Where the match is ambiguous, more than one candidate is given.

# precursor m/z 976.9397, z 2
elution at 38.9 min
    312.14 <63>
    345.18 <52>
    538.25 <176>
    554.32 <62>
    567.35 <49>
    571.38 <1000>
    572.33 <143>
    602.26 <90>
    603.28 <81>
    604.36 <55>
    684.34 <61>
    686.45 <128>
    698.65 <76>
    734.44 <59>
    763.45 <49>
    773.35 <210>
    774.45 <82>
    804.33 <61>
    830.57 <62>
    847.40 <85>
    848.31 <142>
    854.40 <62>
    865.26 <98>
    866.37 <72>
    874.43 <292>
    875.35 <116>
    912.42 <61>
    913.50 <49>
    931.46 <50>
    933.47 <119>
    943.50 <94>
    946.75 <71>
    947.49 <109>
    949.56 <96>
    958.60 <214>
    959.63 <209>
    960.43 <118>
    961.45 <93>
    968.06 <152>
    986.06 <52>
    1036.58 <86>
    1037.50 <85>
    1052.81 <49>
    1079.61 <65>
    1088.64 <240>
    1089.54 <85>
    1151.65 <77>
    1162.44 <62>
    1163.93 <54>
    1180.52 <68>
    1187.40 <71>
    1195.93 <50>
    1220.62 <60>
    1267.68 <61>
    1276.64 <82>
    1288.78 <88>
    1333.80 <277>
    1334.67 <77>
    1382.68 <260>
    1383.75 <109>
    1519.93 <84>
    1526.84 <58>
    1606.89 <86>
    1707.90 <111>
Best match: NMTSGEGGMITTSDPEVAR
Assignment confidence: confident, 99%
Formula: C77H129N23O32S2
Precursor error: +1.7 ppm
Share of listed intensity explained: 64%
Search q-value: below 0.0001
Observed mass: 1951.865 Da
Residues whose order the peaks leave open: N1-M2, G5-E6, I10-T11, P15-E16, V17-R19
Ions assigned:
    312.14 <63> "?"
    345.18 <52> "y3"
    538.25 <176> "?"
    554.32 <62> "y5-NH3"
    567.35 <49> "?"
    571.38 <1000> "y5"
    572.33 <143> "y5 M+1"
    602.26 <90> "b6-H2O"
    603.28 <81> "?"
    604.36 <55> "?"
    684.34 <61> "?"
    686.45 <128> "y6"
    698.65 <76> "?"
    734.44 <59> "b8"
    763.45 <49> "?"
    773.35 <210> "y7"
    774.45 <82> "y7 M+1"
    804.33 <61> "?"
    830.57 <62> "?"
    847.40 <85> "b9-H2O"
    848.31 <142> "b9-NH3"
    854.40 <62> "y17++"
    865.26 <98> "b9"
    866.37 <72> "?"
    874.43 <292> "y8"
    875.35 <116> "y8 M+1"
    912.42 <61> "?"
    913.50 <49> "?"
    931.46 <50> "?"
    933.47 <119> "?"
    943.50 <94> "?"
    946.75 <71> "?"
    947.49 <109> "?"
    949.56 <96> "?"
    958.60 <214> "y9-NH3"
    959.63 <209> "?"
    960.43 <118> "?"
    961.45 <93> "?"
    968.06 <152> "precursor-H2O++"
    986.06 <52> "?"
    1036.58 <86> "?"
    1037.50 <85> "?"
    1052.81 <49> "?"
    1079.61 <65> "b11"
    1088.64 <240> "y10"
    1089.54 <85> "y10 M+1"
    1151.65 <77> "?"
    1162.44 <62> "b12-H2O"
    1163.93 <54> "?"
    1180.52 <68> "b12"
    1187.40 <71> "?"
    1195.93 <50> "?"
    1220.62 <60> "?"
    1267.68 <61> "b13"
    1276.64 <82> "y12"
    1288.78 <88> "?"
    1333.80 <277> "y13"
    1334.67 <77> "y13 M+1"
    1382.68 <260> "b14"
    1383.75 <109> "b14 M+1"
    1519.93 <84> "y15"
    1526.84 <58> "?"
    1606.89 <86> "y16"
    1707.90 <111> "y17 or b17"

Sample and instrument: Organism(s): Cutibacterium granulosum DSM 20700. Protein digestion was performed with trypsin. Instrument = Orbitrap Fusion Lumos; fragmentation = CID. Low-resolution MS/MS; allow 0.5 m/z on fragment masses.